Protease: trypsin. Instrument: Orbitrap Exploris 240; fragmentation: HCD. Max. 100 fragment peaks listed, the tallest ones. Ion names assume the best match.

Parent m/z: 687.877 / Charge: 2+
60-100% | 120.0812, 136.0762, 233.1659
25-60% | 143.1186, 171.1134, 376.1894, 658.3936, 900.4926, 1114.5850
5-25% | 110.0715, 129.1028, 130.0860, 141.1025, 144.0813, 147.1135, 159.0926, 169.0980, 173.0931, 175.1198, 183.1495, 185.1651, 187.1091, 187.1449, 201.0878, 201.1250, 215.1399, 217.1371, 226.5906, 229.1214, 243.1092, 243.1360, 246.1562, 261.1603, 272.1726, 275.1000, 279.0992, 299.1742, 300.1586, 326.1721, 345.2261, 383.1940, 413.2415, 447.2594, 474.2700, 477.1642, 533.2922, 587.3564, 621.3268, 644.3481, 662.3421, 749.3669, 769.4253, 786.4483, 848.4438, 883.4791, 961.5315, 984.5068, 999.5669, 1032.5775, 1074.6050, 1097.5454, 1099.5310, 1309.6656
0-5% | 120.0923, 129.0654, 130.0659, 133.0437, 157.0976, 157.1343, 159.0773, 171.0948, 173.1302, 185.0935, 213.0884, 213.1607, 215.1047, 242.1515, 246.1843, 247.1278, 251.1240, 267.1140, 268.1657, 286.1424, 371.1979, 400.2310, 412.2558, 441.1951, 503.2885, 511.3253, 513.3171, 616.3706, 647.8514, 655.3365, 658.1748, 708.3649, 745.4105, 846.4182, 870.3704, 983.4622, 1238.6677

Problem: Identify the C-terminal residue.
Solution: Arginine (R)

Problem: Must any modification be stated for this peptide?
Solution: No, none to report.

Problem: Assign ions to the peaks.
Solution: {"Imm-F": 120.08, "y1": 175.12, "internal-DV-CO": 187.11, "internal-LD-CO": 201.13, "internal-DV": 215.10, "internal-IE-CO": 215.14, "internal-LD": 229.12, "a2": 233.17, "internal-NQ": 243.11, "internal-IE": 243.14, "y2": 246.16, "b2": 261.16, "internal-EVA": 300.16, "y3": 345.23, "b3": 376.19, "internal-AIEV": 413.24, "y4": 474.27, "y5": 587.36, "y6": 658.39, "y7-NH3": 769.43, "y7": 786.45, "b8-H2O": 883.48, "y8": 900.49, "y9": 999.57, "y10-NH3": 1097.55, "y10": 1114.59}

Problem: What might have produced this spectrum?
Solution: FLDVNQAIEVAR, 99%
Probably co-isolated: VAQLVVLAEDC(+57.02)NQPDYVK (3+), giving y1 147.11, b2 171.11, y2 246.18, b3 299.17, b4 412.26, b5 511.33, y5 621.33